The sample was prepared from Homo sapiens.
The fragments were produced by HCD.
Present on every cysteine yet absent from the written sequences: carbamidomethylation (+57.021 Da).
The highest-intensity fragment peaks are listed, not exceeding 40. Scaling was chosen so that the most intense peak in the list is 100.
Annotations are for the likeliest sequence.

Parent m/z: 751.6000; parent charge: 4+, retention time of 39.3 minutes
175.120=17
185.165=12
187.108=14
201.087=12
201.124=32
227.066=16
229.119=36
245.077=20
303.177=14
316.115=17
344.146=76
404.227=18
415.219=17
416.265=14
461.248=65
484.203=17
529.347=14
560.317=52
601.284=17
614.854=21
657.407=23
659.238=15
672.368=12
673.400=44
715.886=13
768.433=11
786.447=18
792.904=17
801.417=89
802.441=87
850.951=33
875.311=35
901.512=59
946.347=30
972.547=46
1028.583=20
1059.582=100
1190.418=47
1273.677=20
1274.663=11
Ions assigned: 175.120 = y1, 303.177 = y2, 416.265 = y3, 529.347 = y4, 657.407 = y5, 786.447 = y6, 1028.583 = y8, 614.854 = y10++, 672.368 = y11++, 715.886 = y12++, 801.417 = y14++, 850.951 = y15++, 659.238 = b6, 875.311 = b8, 946.347 = b9, 1190.418 = b11, 768.433 = y6-H2O, 792.904 = y14-NH3++, 316.115 = internal-AED
Proposed sequence: PPSDM[Oxidation]DSEAEDLVGNSDSLNKEQLIQR - 0.99
Calculated mass: 3002.3775 Da; Mass error: -2.2 ppm; Share of listed intensity explained: 38%; Protein: Golgin subfamily A member 4 (GOLGA4, Q13439); Position in protein: 116-142; Species: Homo sapiens; Precursor neutral mass: 3002.371 Da; Order not shown by the fragments: P1-D6, S7-E8, E10-D11, G14-N15, S18-L19, N20-K21